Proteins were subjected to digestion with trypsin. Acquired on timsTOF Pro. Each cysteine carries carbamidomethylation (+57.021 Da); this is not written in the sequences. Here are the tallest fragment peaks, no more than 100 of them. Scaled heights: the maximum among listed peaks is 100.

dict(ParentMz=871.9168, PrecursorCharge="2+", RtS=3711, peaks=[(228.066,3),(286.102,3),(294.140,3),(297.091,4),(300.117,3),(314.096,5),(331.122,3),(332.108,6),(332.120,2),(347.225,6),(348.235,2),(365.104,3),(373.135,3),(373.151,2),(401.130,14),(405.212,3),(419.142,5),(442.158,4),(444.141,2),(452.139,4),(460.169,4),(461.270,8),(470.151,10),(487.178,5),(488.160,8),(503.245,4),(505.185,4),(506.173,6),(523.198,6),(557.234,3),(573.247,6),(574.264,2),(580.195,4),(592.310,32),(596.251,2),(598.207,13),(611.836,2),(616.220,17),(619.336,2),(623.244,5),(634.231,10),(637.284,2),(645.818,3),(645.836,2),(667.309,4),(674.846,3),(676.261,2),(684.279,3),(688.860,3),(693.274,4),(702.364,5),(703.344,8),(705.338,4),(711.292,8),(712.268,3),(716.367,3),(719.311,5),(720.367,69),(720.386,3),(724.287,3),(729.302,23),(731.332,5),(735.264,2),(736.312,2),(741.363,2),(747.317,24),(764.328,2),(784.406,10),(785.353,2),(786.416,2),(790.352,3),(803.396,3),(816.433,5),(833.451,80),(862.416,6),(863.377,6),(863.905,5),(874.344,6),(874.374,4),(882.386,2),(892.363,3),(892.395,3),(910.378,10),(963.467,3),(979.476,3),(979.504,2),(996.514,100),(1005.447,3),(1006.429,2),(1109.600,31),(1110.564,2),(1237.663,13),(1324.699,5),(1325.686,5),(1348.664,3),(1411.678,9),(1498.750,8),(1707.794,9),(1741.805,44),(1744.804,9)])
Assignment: EDSSSQLYLQMNSLK
Confidence: 0.99
Modifications: none | Chemical formula: C73H119N19O28S | Monoisotopic mass: 1741.8193 Da | Precursor error: -0.1 ppm | Matched intensity: 62% | Cleavages seen: 11 of 14 | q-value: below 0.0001 | Precursor neutral mass: 1741.819 Da
Interpreted peaks: 347.225: y3 +SLK, 461.270: y4 +N, 592.310: y5 +M, 720.367: y6 +Q, 833.451: y7 +L, 996.514: y8 +Y, 1109.600: y9 +L, 1237.663: y10 +Q, 619.336: y10++, 1324.699: y11 +S, 1498.750: y13 +SS, 332.108: b3 +EDS, 419.142: b4 +S, 506.173: b5 +S, 634.231: b6 +Q, 747.317: b7 +L, 910.378: b8 +Y, 702.364: y6-H2O, 703.344: y6-NH3, 816.433: y7-NH3, 979.504: y8-NH3, 741.363: y13-NH3++, 314.096: b3-H2O, 401.130: b4-H2O, 488.160: b5-H2O, 616.220: b6-H2O, 729.302: b7-H2O, 892.363: b8-H2O, 1005.447: b9-H2O, 1006.429: b9-NH3, 882.386: a8, 405.212: internal-QLY